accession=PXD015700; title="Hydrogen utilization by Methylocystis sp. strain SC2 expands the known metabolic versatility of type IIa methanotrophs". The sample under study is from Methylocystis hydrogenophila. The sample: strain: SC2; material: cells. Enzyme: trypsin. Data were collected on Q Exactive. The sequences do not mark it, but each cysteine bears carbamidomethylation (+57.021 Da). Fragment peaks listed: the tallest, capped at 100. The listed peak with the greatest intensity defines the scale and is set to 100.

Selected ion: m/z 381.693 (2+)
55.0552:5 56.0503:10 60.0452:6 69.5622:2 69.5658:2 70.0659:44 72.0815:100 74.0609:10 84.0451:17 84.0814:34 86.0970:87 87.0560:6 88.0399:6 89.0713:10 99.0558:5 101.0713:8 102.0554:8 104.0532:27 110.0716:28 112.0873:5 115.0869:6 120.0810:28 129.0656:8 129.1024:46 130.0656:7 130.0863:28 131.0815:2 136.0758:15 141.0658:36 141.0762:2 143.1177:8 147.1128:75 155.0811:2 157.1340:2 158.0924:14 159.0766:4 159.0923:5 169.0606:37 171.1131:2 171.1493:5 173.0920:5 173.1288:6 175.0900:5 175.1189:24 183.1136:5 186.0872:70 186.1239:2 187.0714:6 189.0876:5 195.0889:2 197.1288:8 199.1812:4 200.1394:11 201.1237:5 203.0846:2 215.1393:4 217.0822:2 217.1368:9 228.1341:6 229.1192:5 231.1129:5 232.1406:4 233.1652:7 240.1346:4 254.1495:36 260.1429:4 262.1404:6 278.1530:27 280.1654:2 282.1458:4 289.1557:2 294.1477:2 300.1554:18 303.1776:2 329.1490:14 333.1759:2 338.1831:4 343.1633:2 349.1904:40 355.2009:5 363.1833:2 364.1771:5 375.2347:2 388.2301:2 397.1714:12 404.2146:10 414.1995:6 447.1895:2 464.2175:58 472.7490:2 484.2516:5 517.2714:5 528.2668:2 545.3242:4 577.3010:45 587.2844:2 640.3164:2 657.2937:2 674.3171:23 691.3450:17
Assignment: ANIDAMK, probability 0.99
Modifications: none | Molecular formula: C31H55N9O11S | Calculated monoisotopic mass: 761.3742 Da | Bonds covered: 6 of 6 | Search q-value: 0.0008
Peak identities: imm(K-NH3) 84.0814, imm(L/I) 86.0970, imm(N) 87.0560, imm(D) 88.0399, imm(M) 104.0532, y1-H2O 129.1024, y1-NH3 130.0863, y1 147.1128, a2 158.0924, int(DA-CO) 159.0766, b2-NH3 169.0606, int(AM-CO) 175.0900, b2 186.0872, int(DA) 187.0714, int(NI-CO) 200.1394, int(ID-CO) 201.1237, int(AM) 203.0846, int(NI) 228.1341, int(ID) 229.1192, y2-H2O 260.1429, y2 278.1530, b3-NH3 282.1458, y5++ 289.1557, int(IDA) 300.1554, int(NID) 343.1633, y3 349.1904, b4-NH3 397.1714, b4 414.1995, y4-NH3 447.1895, y4 464.2175, y5 577.3010, y6-NH3 674.3171, y6 691.3450